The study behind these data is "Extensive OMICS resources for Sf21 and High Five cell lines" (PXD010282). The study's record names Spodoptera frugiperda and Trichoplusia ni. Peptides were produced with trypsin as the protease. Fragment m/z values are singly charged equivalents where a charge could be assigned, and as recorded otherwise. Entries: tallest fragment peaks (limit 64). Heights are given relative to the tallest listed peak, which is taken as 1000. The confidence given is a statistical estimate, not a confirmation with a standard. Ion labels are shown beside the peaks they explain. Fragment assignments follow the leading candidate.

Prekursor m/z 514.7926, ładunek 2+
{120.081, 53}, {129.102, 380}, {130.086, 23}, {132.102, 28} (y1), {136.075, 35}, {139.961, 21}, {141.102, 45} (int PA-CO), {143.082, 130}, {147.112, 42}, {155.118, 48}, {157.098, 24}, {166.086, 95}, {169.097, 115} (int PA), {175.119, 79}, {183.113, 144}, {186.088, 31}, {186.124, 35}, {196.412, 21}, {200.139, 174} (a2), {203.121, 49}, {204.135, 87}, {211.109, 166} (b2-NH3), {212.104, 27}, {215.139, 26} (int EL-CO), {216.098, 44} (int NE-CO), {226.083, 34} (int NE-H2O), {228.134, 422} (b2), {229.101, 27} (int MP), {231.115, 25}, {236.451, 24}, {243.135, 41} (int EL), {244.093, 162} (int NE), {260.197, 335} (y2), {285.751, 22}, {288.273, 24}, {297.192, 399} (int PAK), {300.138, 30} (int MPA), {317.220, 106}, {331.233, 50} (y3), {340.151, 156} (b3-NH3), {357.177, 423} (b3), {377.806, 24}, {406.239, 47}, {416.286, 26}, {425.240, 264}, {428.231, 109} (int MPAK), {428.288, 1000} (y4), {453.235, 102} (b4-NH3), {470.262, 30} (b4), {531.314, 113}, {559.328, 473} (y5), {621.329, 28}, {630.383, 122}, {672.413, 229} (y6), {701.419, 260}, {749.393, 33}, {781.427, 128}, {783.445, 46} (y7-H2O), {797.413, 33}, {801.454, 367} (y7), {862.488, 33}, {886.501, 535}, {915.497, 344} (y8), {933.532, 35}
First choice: LNELMPAKL
Match probability: 0.99
Modifications: none
Molecular formula: C46H81N11O13S
Monoisotopic mass: 1027.5736 Da
Precursor error: -2.9 ppm
Explained intensity: 63%
Bond coverage: 8 of 8
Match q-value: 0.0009
Source protein: Nucleoside diphosphate-linked moiety X motif 8-like (LOC113497495, A0A7E5VWZ9)
Organism: Trichoplusia ni